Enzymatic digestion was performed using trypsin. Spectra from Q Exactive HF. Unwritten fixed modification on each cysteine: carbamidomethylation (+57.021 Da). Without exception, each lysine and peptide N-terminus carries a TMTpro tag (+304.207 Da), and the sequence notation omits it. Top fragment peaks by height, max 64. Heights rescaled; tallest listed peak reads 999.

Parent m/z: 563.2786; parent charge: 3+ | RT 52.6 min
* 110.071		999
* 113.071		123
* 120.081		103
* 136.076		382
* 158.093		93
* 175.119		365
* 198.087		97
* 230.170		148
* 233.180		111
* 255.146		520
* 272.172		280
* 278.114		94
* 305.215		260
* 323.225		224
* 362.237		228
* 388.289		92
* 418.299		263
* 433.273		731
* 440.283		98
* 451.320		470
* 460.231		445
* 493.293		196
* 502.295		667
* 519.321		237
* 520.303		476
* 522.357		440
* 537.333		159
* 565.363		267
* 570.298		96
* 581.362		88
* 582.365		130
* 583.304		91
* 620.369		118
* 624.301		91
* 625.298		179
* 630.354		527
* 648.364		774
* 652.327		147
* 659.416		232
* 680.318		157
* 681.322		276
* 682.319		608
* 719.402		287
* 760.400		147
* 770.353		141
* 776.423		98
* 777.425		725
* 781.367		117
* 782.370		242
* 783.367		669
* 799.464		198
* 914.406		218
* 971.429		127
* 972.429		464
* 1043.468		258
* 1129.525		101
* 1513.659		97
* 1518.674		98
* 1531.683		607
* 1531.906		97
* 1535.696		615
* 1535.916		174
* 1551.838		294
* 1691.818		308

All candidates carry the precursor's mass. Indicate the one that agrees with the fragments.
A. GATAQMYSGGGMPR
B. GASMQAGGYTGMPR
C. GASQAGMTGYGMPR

Final answer: C, GASQAGMTGYGMPR. Compare the matched b and y ions: 5 for A, 7 for B and 11 for C.

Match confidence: 99%
Interpreted peaks: [(648.364, "b4"), (433.273, "b2"), (502.295, "b3-H2O"), (630.354, "b4-H2O"), (255.146, "y2-NH3"), (520.303, "b3"), (460.231, "y4"), (136.076, "imm. Y"), (175.119, "y1"), (719.402, "b5"), (272.172, "y2"), (305.215, "intact tag"), (362.237, "b1"), (680.318, "y6"), (620.369, "a4"), (781.367, "y7"), (776.423, "b6"), (278.114, "int(GYG)"), (158.093, "y1-NH3")]